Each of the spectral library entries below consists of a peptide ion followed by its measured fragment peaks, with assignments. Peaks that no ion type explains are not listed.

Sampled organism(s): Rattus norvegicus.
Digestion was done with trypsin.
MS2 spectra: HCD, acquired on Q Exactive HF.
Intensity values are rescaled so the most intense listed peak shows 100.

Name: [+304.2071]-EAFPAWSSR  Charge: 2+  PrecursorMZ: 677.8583
120.0811[36] imm. F, 141.1023[14] internal PA-CO,
158.0925[35] y1-NH3, 159.0918[100] imm. W,
169.0972[36] internal PA, 175.1190[82] y1,
245.1235[15] y2-NH3, 262.1509[14] y2,
305.2143[43] tag ion, 316.1655[17] internal AFP,
332.1564[15] y3-NH3, 349.1830[14] y3,
355.1763[36] internal PAW, 406.2621[23] a1,
434.2570[67] b1, 442.2085[26] internal PAWS,
505.2942[54] b2, 518.2361[24] y4-NH3,
535.2629[17] y4, 624.3679[23] a3,
652.3627[81] b3, 686.3255[36] y6-NH3,
703.3524[50] y6, 820.4525[33] b5,
850.4208[18] y7, 921.4579[62] y8
Est. probability: 99%